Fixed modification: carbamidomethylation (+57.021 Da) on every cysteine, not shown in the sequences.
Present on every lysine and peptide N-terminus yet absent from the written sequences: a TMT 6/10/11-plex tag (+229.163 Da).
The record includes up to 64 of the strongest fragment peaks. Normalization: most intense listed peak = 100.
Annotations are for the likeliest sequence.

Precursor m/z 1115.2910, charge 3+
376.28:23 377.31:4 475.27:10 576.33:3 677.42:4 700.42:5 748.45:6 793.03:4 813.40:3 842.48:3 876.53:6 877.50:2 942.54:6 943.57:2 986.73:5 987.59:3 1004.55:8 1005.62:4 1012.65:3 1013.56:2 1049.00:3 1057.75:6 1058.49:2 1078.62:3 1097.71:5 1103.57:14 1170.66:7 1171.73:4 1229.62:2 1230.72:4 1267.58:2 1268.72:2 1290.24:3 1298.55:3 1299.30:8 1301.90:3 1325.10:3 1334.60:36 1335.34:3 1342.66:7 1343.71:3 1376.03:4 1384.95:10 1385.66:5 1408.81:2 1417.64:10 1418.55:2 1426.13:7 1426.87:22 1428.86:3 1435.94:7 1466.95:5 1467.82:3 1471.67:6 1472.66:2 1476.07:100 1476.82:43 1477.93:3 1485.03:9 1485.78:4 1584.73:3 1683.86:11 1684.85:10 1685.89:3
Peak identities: 376.28 y1 +K, 475.27 y2 +V, 576.33 y3 +T, 677.42 y4 +T, 748.45 y5 +A, 876.53 y6 +Q, 1004.55 y7 +Q, 1230.72 y9 +LI, 1301.90 y10 +A, 1435.94 y25²⁺, 700.42 b4, 813.40 b5 +L, 942.54 b6 +E, 1229.62 b9 +GN[Deamidated]D, 1342.66 b10 +I, 1471.67 b11 +E, 1584.73 b12 +L, 1683.86 b13 +V, 842.48 b13²⁺, 1170.66 b20²⁺, 1334.60 b23²⁺ +QQA, 1384.95 b24²⁺ +T, 1485.03 b26²⁺ +TV, 1476.07 b26-H2O²⁺, 1426.87 y25-H2O²⁺ or b25-NH3²⁺, 377.31 y1+i, 877.50 y6+i, 943.57 b6+i, 1005.62 y7+i, 1343.71 b10+i, 1472.66 b11+i, 1684.85 b13+i
Sequence: DELILEGN[Deamidated]DIELVSNSAALIQQATTVK [90%]
Modifications: deamidation on N8 | Precursor error: +10.0 ppm | Cleavages seen: 18 of 26 | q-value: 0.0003 | Protein match: Large ribosomal subunit protein uL6 (RPL9, P32969)

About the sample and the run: The sample under study is from Homo sapiens. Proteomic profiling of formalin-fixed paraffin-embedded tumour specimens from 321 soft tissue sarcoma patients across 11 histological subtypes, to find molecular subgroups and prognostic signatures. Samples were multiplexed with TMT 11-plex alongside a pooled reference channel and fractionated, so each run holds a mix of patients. The sample: material: formalin-fixed paraffin-embedded tumour tissue; clinical group: soft tissue sarcoma; mixed: 10 sarcoma patient samples plus pooled reference; fraction: high-pH fraction 05. Enzyme used for proteolysis: trypsin. The spectra come from Orbitrap Fusion Lumos, and fragmentation was by CID. Fragments were measured at unit resolution, so match them within 0.5 m/z.